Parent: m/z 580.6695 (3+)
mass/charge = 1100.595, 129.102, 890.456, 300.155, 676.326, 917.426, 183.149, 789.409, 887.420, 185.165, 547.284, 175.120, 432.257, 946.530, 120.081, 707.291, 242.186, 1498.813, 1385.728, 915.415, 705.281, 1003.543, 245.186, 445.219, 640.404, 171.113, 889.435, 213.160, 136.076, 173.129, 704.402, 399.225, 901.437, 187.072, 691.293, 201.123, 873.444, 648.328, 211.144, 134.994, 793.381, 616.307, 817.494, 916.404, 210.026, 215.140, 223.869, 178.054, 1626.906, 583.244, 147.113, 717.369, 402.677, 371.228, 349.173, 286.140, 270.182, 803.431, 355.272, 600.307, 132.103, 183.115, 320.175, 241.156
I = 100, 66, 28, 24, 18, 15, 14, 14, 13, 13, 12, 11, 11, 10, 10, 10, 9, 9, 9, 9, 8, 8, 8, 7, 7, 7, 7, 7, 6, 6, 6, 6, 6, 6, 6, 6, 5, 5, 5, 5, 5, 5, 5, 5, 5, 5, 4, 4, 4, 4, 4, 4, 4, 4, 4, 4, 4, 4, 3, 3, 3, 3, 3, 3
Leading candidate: LKLGEVPLTLEDKER 0.99
Modifications: none | Formula: C77H134N20O25 | Monoisotopic mass: 1738.9829 Da | Cleavages seen: 11 of 14 | Order not fixed by the main ion series: G4-V6, K13-E14
Peak annotations:
175.12	y1
242.19	b2
286.14	GEV internal
300.16	LGE internal
355.27	b3
399.23	LGEV internal
432.26	y3
547.28	y4
640.40	b6
676.33	y5
789.41	y6
890.46	y7
1003.54	y8
1100.60	y9
1385.73	y12
1498.81	y13
1626.91	y14

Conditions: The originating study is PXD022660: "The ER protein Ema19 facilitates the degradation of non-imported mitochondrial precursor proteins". Species in the dataset: Chlamydomonas reinhardtii and Saccharomyces cerevisiae. Sample conditions: material: cell lysate; medium: full medium with 2% glucose; extract: GFP-Trap co-immunoprecipitation, on-bead tryptic digest. The peptides come from proteins digested with trypsin. Measured on Q Exactive HF. The peak lists were processed by MaxQuant, which moves fragments of known charge to their 1+ m/z.